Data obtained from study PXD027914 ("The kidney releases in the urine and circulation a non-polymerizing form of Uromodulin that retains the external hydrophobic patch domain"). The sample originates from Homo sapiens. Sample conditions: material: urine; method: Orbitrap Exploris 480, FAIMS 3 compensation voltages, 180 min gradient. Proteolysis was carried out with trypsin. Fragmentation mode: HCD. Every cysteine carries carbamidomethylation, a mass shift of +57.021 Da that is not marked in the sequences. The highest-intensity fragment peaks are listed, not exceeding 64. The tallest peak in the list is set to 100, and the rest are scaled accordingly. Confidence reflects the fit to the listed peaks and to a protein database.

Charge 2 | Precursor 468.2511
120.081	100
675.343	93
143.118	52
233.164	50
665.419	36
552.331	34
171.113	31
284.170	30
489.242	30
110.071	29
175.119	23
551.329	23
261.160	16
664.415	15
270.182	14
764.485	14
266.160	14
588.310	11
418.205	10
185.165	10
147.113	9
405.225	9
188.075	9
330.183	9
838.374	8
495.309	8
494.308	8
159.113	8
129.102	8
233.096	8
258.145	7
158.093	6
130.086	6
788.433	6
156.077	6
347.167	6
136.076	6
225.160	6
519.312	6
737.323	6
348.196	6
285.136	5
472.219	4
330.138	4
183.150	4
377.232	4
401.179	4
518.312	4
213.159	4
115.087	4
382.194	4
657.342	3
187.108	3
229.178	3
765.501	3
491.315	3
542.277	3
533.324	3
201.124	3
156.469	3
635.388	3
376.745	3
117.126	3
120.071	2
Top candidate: FLSVAAGDR
Posterior probability: 99%
Mods: none; Precursor error: +0.4 ppm; Matched intensity: 55%; Bonds covered: 7 of 8; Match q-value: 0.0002; Species: Homo sapiens; Observed mass: 934.488 Da; Cleavage: one end was not made by the enzyme
Identified fragments:
  120.081 imm F
  143.118 internal-VA-CO
  158.093 y1-NH3
  159.113 internal-SV-CO
  171.113 internal-VA
  175.119 y1
  187.108 internal-SV
  201.124 internal-LS
  233.164 a2
  258.145 internal-SVA
  261.160 b2
  330.138 y3-NH3
  330.183 b3-H2O
  347.167 y3
  401.179 y4-NH3
  418.205 y4
  472.219 y5-NH3
  489.242 y5
  588.310 y6
  675.343 y7
  788.433 y8